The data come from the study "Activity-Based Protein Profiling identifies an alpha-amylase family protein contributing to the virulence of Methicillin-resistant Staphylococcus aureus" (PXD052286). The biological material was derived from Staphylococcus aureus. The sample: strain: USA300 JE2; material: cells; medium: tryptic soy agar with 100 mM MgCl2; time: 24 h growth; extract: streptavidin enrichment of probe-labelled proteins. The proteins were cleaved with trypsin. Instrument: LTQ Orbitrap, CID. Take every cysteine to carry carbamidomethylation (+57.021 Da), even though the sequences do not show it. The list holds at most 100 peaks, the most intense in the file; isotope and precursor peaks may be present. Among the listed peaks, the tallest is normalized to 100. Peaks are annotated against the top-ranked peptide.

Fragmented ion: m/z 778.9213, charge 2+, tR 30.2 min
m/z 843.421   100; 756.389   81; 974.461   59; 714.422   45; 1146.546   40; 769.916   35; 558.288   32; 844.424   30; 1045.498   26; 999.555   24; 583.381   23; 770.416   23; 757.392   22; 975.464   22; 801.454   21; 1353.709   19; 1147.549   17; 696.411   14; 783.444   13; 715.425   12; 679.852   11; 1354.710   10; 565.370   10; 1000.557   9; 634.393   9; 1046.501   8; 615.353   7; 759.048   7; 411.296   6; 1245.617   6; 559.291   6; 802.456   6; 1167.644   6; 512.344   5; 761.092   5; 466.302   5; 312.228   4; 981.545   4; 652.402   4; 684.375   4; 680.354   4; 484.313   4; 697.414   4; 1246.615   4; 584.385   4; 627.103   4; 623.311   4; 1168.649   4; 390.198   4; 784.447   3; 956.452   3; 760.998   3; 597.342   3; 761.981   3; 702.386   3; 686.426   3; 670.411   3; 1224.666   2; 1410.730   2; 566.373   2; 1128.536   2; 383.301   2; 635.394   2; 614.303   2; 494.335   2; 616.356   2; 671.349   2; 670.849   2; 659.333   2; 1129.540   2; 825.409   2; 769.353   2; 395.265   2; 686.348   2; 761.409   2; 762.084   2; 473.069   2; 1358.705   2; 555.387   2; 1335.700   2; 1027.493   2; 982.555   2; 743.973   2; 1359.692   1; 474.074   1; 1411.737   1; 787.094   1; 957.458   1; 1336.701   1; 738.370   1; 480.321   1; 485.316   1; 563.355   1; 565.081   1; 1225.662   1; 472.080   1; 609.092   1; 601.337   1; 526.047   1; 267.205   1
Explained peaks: [(390.20, "y4+"), (558.29, "y6+ +PA"), (659.33, "y7+ +T"), (756.39, "y8+ +P"), (843.42, "y9+ +S"), (974.46, "y10+ +M"), (1045.50, "y11+ +A"), (1146.55, "y12+ +T"), (1245.62, "y13+ +V"), (623.31, "y13++"), (1358.71, "y14+ +L"), (679.85, "y14++"), (312.23, "b3+ +VVL"), (411.30, "b4+ +V"), (512.34, "b5+ +T"), (583.38, "b6+ +A"), (714.42, "b7+ +M"), (801.45, "b8+ +S"), (999.56, "b10+ +PT"), (1167.64, "b12+ +PA"), (1224.67, "b13+ +G"), (1353.71, "b14+ +E"), (1410.73, "b15+ +G"), (825.41, "y9-H2O+"), (956.45, "y10-H2O+"), (1027.49, "y11-H2O+"), (1128.54, "y12-H2O+"), (614.30, "y13-H2O++"), (670.85, "y14-H2O++"), (494.34, "b5-H2O+"), (565.37, "b6-H2O+"), (696.41, "b7-H2O+"), (783.44, "b8-H2O+"), (981.55, "b10-H2O+"), (1335.70, "b14-H2O+"), (383.30, "a4+"), (555.39, "a6+"), (686.43, "a7+"), (769.92, "prec-H2O++"), (559.29, "y6+ 13C"), (566.37, "b6-H2O+ 13C"), (584.39, "b6+ 13C"), (671.35, "y14-H2O++ 13C"), (680.35, "y14++ 13C"), (697.41, "b7-H2O+ 13C"), (715.43, "b7+ 13C"), (757.39, "y8+ 13C"), (770.42, "prec-H2O++ 13C"), (784.45, "b8-H2O+ 13C"), (802.46, "b8+ 13C"), (844.42, "y9+ 13C"), (957.46, "y10-H2O+ 13C"), (975.46, "y10+ 13C"), (982.56, "b10-H2O+ 13C"), (1000.56, "b10+ 13C"), (1046.50, "y11+ 13C"), (1129.54, "y12-H2O+ 13C"), (1147.55, "y12+ 13C"), (1168.65, "b12+ 13C"), (1225.66, "b13+ 13C"), (1246.62, "y13+ 13C"), (1336.70, "b14-H2O+ 13C"), (1354.71, "b14+ 13C"), (1411.74, "b15+ 13C")]
Rank 1: VVLVTAMSPTPAGEGK
Probability correct: 99%
Molecular formula: C68H117N17O22S
Explained intensity: 90%
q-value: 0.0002
Source protein: Formate--tetrahydrofolate ligase (fhs, Q99TD2)
Protein positions: 56-71
Neutral mass: 1555.828 Da